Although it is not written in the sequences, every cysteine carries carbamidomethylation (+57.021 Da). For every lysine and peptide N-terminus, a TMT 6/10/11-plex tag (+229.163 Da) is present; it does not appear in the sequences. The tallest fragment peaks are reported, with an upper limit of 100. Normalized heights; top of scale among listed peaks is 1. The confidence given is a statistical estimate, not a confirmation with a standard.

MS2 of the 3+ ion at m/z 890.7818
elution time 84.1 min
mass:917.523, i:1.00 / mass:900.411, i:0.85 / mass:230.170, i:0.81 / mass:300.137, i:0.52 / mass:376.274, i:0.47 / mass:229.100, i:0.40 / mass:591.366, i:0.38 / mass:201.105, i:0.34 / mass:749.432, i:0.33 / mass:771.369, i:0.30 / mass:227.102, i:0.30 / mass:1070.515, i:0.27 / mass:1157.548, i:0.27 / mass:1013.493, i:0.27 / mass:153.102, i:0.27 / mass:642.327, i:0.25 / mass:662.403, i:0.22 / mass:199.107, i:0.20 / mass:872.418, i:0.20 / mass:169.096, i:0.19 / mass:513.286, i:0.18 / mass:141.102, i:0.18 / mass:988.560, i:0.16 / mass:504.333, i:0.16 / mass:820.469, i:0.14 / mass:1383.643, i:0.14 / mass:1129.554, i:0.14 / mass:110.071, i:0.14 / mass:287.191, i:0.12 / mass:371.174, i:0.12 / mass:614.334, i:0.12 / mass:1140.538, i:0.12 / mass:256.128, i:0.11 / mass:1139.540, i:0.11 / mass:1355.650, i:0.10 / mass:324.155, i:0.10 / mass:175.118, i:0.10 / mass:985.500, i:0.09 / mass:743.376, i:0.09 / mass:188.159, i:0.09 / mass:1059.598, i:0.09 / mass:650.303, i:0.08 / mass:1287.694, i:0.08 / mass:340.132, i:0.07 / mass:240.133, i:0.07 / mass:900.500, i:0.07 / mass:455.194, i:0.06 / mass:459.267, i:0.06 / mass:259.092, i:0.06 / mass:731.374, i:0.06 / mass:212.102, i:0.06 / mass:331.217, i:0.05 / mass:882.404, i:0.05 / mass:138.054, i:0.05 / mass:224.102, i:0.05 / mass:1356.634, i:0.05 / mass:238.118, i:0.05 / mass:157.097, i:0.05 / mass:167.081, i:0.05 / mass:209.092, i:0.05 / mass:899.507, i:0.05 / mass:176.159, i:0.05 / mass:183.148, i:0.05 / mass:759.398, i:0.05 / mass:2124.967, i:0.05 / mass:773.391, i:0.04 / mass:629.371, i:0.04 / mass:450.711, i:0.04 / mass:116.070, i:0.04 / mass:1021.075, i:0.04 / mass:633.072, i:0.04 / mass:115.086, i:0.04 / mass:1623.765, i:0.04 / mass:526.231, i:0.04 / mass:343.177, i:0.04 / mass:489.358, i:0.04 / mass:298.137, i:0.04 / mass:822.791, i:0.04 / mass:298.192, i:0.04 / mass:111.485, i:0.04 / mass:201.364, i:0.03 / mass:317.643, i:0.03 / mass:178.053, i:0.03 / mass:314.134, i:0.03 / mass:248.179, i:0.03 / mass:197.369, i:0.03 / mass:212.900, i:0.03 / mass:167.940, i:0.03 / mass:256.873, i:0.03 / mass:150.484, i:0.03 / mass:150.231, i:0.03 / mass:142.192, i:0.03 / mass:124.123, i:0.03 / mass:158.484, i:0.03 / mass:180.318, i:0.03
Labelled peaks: internal AP-CO 141.102, internal AP 169.096, internal PE-CO 199.107, internal PM-CO 201.105, internal PE-H2O 209.092, internal PE 227.102, internal PM 229.100, whole tag 230.170, internal PAS-H2O 238.118, internal AAP 240.133, internal PAS 256.128, internal EE 259.092, b1 287.191, internal PMA 300.137, internal SPE 314.134, internal PEP 324.155, internal PMAA 371.174, y1 376.274, internal PEPM 455.194, y7^2 459.267, y2 504.333, b3 513.286, internal PEPMA 526.231, y3 591.366, a4 614.334, b4 642.327, y4 662.403, a5 743.376, y5 749.432, b5 771.369, y6 820.469, a6 872.418, b6-H2O 882.404, y7-H2O 899.507, b6 900.411, y7-NH3 900.500, y7 917.523, a7 985.500, y8 988.560, b7 1013.493, y9 1059.598, b8 1070.515, a9 1129.554, b9-H2O 1139.540, b9-H2O iso1 1140.538, b9 1157.548, y11 1287.694, a11 1355.650, b11 1383.643
Top hit: GPEEEEIGSPEPMAAPASASQK
Confidence in the match: confident, 99%
Close rivals: none
Modified residues: only the fixed ones
Elemental formula: C108[13C]8H186N26[15N]2O41S
Share of listed intensity explained: 82%
Bonds covered: 18 of 21
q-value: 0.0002
Source protein: Kinesin-like protein KIF22 (KIF22, Q14807)
Position in protein: 404-425
Order not fixed by the main ion series: P2-E3, P10-E11, P12-M13

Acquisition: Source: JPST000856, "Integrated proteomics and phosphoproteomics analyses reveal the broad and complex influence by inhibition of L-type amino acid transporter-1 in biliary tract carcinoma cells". Taxon: Homo sapiens. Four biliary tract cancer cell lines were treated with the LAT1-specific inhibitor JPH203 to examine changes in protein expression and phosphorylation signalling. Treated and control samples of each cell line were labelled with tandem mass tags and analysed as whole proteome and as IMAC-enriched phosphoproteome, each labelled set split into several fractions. Conditions of this sample: strain: KKU-213; material: biliary tract cancer cells; extract: whole proteome. Protease for the digest: trypsin. The spectra were recorded on Q Exactive.